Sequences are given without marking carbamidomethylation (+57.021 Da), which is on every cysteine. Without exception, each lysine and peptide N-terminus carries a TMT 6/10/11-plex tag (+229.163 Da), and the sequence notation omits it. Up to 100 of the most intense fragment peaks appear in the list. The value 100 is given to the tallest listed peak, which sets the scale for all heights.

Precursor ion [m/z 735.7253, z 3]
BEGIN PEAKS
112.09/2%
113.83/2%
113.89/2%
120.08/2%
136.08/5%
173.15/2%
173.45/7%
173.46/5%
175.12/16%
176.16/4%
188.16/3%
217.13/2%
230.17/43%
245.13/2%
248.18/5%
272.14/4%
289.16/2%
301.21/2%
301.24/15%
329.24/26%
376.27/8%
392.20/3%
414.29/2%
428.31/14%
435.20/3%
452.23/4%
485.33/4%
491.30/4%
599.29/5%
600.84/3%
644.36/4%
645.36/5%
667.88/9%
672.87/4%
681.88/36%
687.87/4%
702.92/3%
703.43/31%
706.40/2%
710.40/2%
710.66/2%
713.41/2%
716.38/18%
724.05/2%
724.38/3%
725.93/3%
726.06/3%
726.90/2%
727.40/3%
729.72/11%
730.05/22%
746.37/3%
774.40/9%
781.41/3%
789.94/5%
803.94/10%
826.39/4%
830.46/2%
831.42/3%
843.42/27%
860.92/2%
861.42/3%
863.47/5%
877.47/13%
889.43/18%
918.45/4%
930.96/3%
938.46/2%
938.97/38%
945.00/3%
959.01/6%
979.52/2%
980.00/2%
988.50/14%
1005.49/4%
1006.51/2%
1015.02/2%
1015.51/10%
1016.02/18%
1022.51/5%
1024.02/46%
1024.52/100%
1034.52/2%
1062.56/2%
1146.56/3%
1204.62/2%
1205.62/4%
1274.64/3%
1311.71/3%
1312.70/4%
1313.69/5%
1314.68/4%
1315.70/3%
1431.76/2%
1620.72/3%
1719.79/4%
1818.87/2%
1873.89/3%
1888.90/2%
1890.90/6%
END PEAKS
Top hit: VVGCEGSSKPFFYNR (secure)
Chemical formula: C94[13C]8H155N23[15N]2O27S
Bonds covered: 14 of 14
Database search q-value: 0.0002
From protein: Intermembrane lipid transfer protein VPS13C (VPS13C, Q709C8)
Protein positions: 2922-2936
Organism: Homo sapiens
Precursor neutral mass: 2204.154 Da
Order taken from the database: none
Marked peaks: {"imm(R-NH3)": 112.09, "imm(F)": 120.08, "imm(Y)": 136.08, "y(1)": 175.12, "internal-PF-CO": 217.13, "cleaved tag": 230.17, "internal-PF": 245.13, "y(2)-NH3": 272.14, "y(2)": 289.16, "a(1)": 301.24, "b(1)": 329.24, "internal-PFF": 392.20, "b(2)": 428.31, "y(3)-NH3": 435.20, "y(3)": 452.23, "b(3)": 485.33, "y(4)": 599.29, "y(7)^2": 600.84, "y(8)^2": 644.36, "b(4)": 645.36, "b(9)-H2O^2": 672.87, "b(9)^2": 681.88, "y(9)^2": 687.87, "y(10)^2": 716.38, "precursor-H2O^3": 729.72, "precursor-NH3^3": 730.05, "y(5)": 746.37, "b(5)": 774.40, "b(11)^2": 803.94, "y(6)-NH3": 826.39, "b(6)": 831.42, "y(6)": 843.42, "y(12)^2": 860.92, "y(12)^2 13C": 861.42, "b(12)^2": 877.47, "y(13)^2": 889.43, "b(7)": 918.45, "y(14)^2": 938.97, "b(13)^2": 959.01, "b(8)": 1005.49, "b(14)^2": 1016.02, "y(10)": 1431.76}

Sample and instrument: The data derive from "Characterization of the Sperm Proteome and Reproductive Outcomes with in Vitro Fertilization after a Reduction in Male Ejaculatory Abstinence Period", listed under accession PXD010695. The sample was taken from Homo sapiens. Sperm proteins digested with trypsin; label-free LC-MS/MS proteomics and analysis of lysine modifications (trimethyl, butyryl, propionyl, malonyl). The sample: material: sperm from semen; clinical group: normal. Proteins were proteolysed with trypsin. Acquisition: HCD on Orbitrap Fusion.